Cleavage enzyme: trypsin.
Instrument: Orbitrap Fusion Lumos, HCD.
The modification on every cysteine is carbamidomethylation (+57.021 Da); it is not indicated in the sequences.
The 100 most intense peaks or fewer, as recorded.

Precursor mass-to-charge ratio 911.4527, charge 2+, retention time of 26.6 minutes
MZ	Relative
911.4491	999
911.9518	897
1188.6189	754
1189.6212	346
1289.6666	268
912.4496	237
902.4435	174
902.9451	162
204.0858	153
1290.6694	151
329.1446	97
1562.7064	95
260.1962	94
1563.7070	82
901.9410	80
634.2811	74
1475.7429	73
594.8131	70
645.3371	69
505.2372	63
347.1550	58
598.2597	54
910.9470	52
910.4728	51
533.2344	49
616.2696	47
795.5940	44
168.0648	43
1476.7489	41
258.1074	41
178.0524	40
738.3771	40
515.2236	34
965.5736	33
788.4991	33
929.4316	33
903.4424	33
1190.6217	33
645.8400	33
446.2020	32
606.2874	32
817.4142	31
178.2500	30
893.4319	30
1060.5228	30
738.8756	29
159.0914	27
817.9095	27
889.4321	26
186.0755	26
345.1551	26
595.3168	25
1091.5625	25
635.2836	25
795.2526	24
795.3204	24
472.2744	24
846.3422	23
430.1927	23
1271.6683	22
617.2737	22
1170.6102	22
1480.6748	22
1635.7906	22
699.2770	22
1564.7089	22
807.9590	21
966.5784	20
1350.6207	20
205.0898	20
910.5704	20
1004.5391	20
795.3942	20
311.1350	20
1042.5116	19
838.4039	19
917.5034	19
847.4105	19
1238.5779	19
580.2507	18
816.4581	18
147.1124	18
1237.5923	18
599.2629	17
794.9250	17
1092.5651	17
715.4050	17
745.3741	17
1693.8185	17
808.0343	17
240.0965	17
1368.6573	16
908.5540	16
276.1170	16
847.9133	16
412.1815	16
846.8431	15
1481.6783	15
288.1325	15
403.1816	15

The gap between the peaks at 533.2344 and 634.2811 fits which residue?
A gap of 101.0467 fits threonine (T), residue mass 101.0477.

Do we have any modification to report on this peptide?
No, none to report.

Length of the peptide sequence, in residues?
A total of 17 residues.

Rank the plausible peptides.
STSAWTPSSTTSRPDIK (99%)

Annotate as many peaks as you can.
147.1124  y1 +K
260.1962  y2 +I
472.2744  y4 +PD
715.4050  y6 +SR
816.4581  y7 +T
917.5034  y8 +T
1004.5391  y9 +S
1091.5625  y10 +S
1188.6189  y11 +P
594.8131  y11 2+
1289.6666  y12 +T
645.3371  y12 2+
1475.7429  y13 +W
738.3771  y13 2+
817.4142  y15 2+ +SA
276.1170  b3 +STS
347.1550  b4 +A
533.2344  b5 +W
634.2811  b6 +T
1350.6207  b13
1562.7064  b15 +PD
838.4039  b16 2+ +I
1170.6102  y11-H2O
258.1074  b3-H2O
329.1446  b4-H2O
515.2236  b5-H2O
616.2696  b6-H2O
505.2372  a5
606.2874  a6
902.4435  precursor-H2O 2+
911.4491  precursor 2+
288.1325  int WT
345.1551  int SAW
446.2020  int TSAW
159.0914  imm W
595.3168  y11 2+ isotope
617.2737  b6-H2O isotope
635.2836  b6 isotope
645.8400  y12 2+ isotope
738.8756  y13 2+ isotope
817.9095  y15 2+ isotope
902.9451  precursor-H2O 2+ isotope
903.4424  precursor-H2O 2+ 2nd isotope
911.9518  precursor 2+ isotope
912.4496  precursor 2+ 2nd isotope
1092.5651  y10 isotope
1189.6212  y11 isotope
1190.6217  y11 2nd isotope
1290.6694  y12 isotope
1476.7489  y13 isotope
1563.7070  b15 isotope
1564.7089  b15 2nd isotope

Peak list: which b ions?
b3, b4, b5, b6, b13, b15 and b16.

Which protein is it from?
Syntaxin-71 (SYP71, Q9SF29), residues 130 to 146.

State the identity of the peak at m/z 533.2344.
Assignment for m/z 533.2344: b5, i.e. the first 5 residues (STSAW), charge 1+.

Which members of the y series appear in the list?
y1, y2, y4, y6, y7, y8, y9, y10, y11, y12, y13 and y15.